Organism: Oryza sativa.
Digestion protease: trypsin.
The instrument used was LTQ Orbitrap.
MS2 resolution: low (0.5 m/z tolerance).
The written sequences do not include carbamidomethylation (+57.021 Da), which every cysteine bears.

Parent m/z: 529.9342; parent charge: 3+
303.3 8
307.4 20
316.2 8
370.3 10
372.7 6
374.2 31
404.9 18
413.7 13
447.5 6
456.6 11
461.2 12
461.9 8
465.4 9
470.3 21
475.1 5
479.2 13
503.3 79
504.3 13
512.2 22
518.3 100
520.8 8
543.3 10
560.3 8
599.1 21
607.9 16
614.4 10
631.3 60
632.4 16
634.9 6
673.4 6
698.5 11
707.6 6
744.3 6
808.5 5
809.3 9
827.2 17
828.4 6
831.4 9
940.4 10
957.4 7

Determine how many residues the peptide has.
13 residues in total.

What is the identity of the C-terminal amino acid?
R, that is, arginine.

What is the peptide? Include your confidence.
{"QNLHYTSLQEAQR": "99%"}

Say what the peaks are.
[(303.3, "y2"), (316.2, "y5++"), (370.3, "b6-H2O++"), (372.7, "y6++"), (374.2, "y3"), (413.7, "b7-H2O++"), (465.4, "a4"), (470.3, "b8-H2O++"), (475.1, "b4-H2O"), (479.2, "b8++"), (503.3, "y4"), (504.3, "y4 M+1"), (543.3, "b9++"), (607.9, "b10++ or y10-H2O++"), (631.3, "y5"), (632.4, "y5 M+1"), (673.4, "y11++"), (698.5, "b12-H2O++"), (707.6, "b12++"), (744.3, "y6"), (831.4, "y7"), (957.4, "b8")]

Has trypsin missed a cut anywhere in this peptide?
Zero.

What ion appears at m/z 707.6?
m/z 707.6 corresponds to b12++, i.e. the first 12 residues (QNLHYTSLQEAQ), charge 2+.

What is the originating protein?
Uncharacterized protein (OsJ_16146, B9FCH2), residues 138 to 150; it is shared, with other genes numbering 2.

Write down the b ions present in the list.
b8, b9 and b12.